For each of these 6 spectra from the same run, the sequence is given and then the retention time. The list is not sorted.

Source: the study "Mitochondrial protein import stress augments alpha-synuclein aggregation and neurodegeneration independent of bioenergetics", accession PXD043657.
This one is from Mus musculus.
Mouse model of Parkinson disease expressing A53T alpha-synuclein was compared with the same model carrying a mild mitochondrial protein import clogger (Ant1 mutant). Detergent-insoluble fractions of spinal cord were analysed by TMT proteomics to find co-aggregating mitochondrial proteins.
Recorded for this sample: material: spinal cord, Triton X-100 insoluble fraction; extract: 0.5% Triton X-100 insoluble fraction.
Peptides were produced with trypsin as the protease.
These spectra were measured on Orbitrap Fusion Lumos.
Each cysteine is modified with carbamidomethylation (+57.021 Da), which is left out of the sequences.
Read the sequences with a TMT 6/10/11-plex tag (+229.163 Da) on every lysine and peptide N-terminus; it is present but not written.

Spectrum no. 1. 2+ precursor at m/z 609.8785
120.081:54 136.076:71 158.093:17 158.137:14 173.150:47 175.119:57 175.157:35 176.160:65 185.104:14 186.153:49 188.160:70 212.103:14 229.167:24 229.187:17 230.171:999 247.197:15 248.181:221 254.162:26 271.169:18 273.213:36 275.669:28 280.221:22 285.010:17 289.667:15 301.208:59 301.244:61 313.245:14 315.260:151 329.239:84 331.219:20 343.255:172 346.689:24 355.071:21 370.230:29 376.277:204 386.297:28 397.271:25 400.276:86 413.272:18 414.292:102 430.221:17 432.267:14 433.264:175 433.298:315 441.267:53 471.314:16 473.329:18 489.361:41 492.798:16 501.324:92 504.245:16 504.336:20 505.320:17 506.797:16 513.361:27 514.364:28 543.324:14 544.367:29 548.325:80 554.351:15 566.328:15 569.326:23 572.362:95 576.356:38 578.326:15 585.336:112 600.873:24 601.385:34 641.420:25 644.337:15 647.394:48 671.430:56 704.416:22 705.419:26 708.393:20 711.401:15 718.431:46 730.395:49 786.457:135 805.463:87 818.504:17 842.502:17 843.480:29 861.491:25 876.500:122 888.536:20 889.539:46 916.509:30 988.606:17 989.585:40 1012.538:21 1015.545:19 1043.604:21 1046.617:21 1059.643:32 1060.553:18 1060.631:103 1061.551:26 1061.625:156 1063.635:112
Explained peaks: 230.171 is tag ion; 433.298 is y2; 376.277 is y1; 343.255 is b1; 315.260 is a1; 786.457 is b6; 876.500 is y7; 414.292 is b2; 572.362 is b4; 501.324 is b3; 805.463 is y6; 548.325 is y3; 671.430 is b5; 647.394 is y4; 718.431 is y5; 544.367 is a4; 843.480 is b7; 386.297 is a2; 600.873 is prec-H2O²⁺; 473.329 is a3; 554.351 is b4-H2O
Best hit: IASAVDGK [0.99]
Elution time: 64.5 minutes

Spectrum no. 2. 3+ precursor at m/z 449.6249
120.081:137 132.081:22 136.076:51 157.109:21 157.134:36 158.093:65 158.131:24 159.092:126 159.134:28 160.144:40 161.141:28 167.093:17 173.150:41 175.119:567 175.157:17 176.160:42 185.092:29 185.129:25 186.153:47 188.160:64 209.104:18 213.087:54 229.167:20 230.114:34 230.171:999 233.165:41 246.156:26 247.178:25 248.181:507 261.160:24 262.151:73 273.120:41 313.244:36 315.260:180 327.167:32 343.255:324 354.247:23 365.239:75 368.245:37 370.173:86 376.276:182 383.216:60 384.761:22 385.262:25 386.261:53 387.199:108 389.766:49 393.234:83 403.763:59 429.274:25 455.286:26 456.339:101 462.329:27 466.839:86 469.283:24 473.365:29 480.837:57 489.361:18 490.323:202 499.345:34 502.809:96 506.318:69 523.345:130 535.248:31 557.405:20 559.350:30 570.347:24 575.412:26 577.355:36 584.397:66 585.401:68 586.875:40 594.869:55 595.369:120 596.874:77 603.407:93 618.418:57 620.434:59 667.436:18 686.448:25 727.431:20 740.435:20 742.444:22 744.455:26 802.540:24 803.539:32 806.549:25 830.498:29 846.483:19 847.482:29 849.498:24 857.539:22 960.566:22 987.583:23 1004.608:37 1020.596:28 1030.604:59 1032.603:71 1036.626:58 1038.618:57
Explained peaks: 230.171 is tag ion; 175.119 is y1; 343.255 is b1; 490.323 is b2; 315.260 is a1; 120.081 is imm(F); 387.199 is y3; 502.809 is y6²⁺; 603.407 is b3; 370.173 is y3-NH3; 585.401 is b3-H2O; 158.093 is y1-NH3; 618.418 is internal FIK; 480.837 is b4²⁺; 273.120 is y2-NH3; 586.875 is b6²⁺; 1004.608 is y6; 462.329 is a2; 575.412 is a3; 744.455 is y4; 429.274 is y5²⁺; 570.347 is internal KPD; 987.583 is y6-NH3; 857.539 is y5; 157.109 is y1-H2O; 727.431 is y4-NH3
Best hit: IFIKPDR [0.98]
Elution time: 69.0 minutes

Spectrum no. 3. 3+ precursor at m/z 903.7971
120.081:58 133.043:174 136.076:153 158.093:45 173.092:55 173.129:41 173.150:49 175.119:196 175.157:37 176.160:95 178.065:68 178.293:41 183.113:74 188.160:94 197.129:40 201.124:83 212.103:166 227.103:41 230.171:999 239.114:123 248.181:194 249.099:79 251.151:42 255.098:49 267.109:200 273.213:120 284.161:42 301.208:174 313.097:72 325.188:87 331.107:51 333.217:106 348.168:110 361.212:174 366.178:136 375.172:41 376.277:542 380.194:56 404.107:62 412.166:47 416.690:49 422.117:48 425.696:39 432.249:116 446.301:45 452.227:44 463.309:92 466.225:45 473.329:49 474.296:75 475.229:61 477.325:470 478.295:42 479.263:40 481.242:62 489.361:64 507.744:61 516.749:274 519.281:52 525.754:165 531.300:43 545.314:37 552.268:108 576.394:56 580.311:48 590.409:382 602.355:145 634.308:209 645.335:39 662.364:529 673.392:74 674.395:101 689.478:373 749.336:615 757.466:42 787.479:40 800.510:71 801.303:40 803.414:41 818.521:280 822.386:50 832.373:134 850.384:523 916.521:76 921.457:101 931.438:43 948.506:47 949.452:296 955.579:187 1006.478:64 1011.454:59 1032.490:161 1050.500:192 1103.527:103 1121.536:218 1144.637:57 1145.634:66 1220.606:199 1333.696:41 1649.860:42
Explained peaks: 230.171 is tag ion; 749.336 is b5; 376.277 is y1; 850.384 is b6; 477.325 is y2; 590.409 is y3; 689.478 is y4; 949.452 is b7; 818.521 is y5; 1121.536 is b9; 634.308 is b4; 267.109 is internal HE; 1220.606 is b10; 1050.500 is b8; 955.579 is y6; 133.043 is imm(C(cam)); 301.208 is b1; 1032.490 is b8-H2O; 366.178 is internal HEV; 832.373 is b6-H2O; 239.114 is internal HE-CO; 273.213 is a1; 432.249 is b2; 348.168 is internal HEV-H2O; 1103.527 is b9-H2O; 921.457 is a7; 201.124 is internal TV; 249.099 is internal HE-H2O; 183.113 is internal TV-H2O; 800.510 is y5-H2O; 481.242 is internal TLHE; 404.107 is internal CCT-H2O; 380.194 is internal LHE; 173.092 is internal TA; 519.281 is b3; 822.386 is a6; 422.117 is internal CCT; 931.438 is b7-H2O; 251.151 is internal LH; 478.295 is y6²⁺; 173.129 is internal TV-CO; 375.172 is internal CTL; 479.263 is internal LHEV
Best hit: AMSDDTVTAVCCTLHEVITK [0.99]
Elution time: 112.7 minutes

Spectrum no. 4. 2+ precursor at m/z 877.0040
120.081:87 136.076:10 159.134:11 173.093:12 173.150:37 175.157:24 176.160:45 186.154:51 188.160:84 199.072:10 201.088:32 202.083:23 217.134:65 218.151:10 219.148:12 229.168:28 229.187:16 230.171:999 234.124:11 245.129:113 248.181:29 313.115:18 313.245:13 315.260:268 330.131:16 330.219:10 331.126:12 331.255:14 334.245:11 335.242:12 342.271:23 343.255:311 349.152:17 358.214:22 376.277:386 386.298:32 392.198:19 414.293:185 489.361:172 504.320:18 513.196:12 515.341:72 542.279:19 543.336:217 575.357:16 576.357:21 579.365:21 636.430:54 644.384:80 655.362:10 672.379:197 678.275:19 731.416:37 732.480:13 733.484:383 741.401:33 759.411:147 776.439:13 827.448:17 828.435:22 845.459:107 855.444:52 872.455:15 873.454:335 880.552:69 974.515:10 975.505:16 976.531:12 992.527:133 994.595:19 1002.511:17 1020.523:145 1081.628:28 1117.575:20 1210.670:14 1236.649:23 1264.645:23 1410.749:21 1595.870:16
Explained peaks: 230.171 is tag ion; 376.277 is y1; 733.484 is y4; 873.454 is b6; 343.255 is b1; 315.260 is a1; 543.336 is b3; 672.379 is b4; 414.293 is b2; 489.361 is y2; 759.411 is b5; 1020.523 is b7; 992.527 is a7; 245.129 is internal FP; 845.459 is a6; 120.081 is imm(F); 644.384 is a4; 515.341 is a3; 880.552 is y5; 217.134 is internal FP-CO; 636.430 is y3; 855.444 is b6-H2O; 731.416 is a5; 741.401 is b5-H2O; 386.298 is a2; 201.088 is internal AE; 1081.628 is y7; 202.083 is internal SN; 1264.645 is b9; 1236.649 is a9; 358.214 is internal PFI; 1410.749 is y10; 1117.575 is b8; 994.595 is y6; 392.198 is internal FPF; 313.115 is internal ESN-H2O; 1002.511 is b7-H2O; 349.152 is internal SNF; 330.131 is internal AEE; 1210.670 is y8; 173.093 is internal AE-CO; 331.126 is internal ESN
Best hit: IAEESNFPFIK [0.99]
Elution time: 109.2 minutes

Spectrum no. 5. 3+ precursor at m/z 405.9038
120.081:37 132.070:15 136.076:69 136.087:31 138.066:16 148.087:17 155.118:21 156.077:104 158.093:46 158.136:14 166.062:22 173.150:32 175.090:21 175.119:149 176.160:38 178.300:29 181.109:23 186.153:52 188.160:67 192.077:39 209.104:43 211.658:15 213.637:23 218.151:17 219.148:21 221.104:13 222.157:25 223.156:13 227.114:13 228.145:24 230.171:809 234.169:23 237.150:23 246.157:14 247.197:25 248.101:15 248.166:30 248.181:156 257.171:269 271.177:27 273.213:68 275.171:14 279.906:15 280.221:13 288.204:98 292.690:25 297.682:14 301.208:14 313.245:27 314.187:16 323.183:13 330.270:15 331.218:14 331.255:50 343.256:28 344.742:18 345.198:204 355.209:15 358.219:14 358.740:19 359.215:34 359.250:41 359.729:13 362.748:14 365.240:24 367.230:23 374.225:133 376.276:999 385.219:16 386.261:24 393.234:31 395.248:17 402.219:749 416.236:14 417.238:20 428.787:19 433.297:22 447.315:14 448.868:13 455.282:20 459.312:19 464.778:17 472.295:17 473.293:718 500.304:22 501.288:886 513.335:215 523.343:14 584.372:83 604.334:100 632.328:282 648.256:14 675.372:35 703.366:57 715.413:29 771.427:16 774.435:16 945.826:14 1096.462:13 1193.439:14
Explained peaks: 376.276 is y1; 501.288 is b3; 230.171 is tag ion; 402.219 is b2; 473.293 is a3; 632.328 is b4; 257.171 is y2²⁺; 513.335 is y2; 345.198 is b1; 374.225 is a2; 604.334 is a4; 584.372 is y3; 703.366 is b5; 209.104 is internal AH; 359.250 is y1-NH3; 675.372 is a5; 715.413 is y4; 292.690 is y3²⁺; 181.109 is internal AH-CO
Best hit: DGVMAHK [0.99]
Elution time: 35.2 minutes

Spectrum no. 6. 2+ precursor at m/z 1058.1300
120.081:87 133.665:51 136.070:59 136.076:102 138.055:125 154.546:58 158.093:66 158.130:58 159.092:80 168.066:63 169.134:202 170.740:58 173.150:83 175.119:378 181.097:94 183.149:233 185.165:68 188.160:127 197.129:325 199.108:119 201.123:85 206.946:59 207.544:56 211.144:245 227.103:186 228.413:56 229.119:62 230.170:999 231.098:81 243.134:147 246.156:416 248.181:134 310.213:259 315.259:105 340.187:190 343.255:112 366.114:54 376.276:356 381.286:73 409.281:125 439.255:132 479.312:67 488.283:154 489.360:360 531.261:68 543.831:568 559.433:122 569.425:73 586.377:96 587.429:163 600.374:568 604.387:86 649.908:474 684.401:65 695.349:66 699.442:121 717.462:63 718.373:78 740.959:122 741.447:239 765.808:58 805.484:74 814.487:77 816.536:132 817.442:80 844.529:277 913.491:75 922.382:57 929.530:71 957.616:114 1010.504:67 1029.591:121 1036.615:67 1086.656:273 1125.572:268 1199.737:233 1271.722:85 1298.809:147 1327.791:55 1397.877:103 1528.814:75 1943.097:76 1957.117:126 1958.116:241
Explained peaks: 230.170 is tag ion; 649.908 is b7²⁺; 246.156 is y2; 175.119 is y1; 844.529 is b3; 1086.656 is b5; 741.447 is b9-NH3²⁺; 1199.737 is b6; 587.429 is b1; 488.283 is y4; 1298.809 is b7; 816.536 is a3; 740.959 is b9-H2O²⁺; 559.433 is a1; 699.442 is b8²⁺; 1029.591 is y9; 957.616 is b4; 1397.877 is b8; 1271.722 is y11; 817.442 is y7; 718.373 is y6; 814.487 is b10²⁺; 1528.814 is y13; 805.484 is b10-H2O²⁺; 158.093 is y1-NH3
Best hit: KQELELVVTELEAR [0.99]
Elution time: 115.1 minutes